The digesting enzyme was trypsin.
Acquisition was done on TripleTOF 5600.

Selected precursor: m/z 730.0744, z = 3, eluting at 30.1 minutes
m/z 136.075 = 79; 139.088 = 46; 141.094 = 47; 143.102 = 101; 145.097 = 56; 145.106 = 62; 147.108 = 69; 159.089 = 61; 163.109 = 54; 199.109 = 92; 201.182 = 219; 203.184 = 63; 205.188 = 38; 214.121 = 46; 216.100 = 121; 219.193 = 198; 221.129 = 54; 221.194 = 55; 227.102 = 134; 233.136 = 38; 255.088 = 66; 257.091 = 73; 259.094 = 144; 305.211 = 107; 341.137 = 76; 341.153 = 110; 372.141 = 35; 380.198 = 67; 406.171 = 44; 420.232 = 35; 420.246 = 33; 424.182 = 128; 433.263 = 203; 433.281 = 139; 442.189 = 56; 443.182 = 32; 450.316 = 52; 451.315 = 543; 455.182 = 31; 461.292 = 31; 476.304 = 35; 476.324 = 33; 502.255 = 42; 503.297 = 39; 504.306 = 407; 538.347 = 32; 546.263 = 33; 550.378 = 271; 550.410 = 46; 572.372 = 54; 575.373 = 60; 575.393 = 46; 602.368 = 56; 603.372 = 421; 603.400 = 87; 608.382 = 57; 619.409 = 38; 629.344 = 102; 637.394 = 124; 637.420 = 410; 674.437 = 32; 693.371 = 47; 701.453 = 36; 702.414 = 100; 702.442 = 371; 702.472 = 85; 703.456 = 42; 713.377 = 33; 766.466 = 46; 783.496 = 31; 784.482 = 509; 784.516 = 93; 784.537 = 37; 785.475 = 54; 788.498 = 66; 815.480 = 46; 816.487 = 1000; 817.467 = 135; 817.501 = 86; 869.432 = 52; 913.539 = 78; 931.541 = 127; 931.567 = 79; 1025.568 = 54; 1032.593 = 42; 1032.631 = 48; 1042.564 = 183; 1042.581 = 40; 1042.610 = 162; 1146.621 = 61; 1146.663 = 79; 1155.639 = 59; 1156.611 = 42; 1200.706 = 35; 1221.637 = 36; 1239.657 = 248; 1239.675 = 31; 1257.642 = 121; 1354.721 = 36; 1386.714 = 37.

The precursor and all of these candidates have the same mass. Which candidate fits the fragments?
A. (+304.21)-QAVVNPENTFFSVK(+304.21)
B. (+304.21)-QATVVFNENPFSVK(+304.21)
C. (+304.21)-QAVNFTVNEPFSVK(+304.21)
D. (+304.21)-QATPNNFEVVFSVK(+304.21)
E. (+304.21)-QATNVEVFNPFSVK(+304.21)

A
Ion matches (b and y): 15 for A, 7 for B, 7 for C, 7 for D and 6 for E.

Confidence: near certain, 99%
Peak labels: {"199.109": "int. PE-CO", "227.102": "int. PE", "305.211": "whole tag", "433.263": "b1+", "442.189": "int. PENT", "451.315": "y1+", "476.304": "a2+", "504.306": "b2+", "550.378": "y2+", "575.373": "a3+", "603.372": "b3+", "619.409": "y3-H2O+", "629.344": "y8-H2O++", "637.420": "y3+", "702.442": "b4+", "766.466": "y4-H2O+", "784.482": "y4+", "816.487": "b5+", "913.539": "b6+", "931.567": "y5+", "1025.568": "b7-NH3+", "1032.593": "y6+", "1042.581": "b7+", "1146.663": "y7+", "1156.611": "b8+", "1239.657": "b9-H2O+", "1354.721": "y9-H2O+", "1386.714": "b10-H2O+"}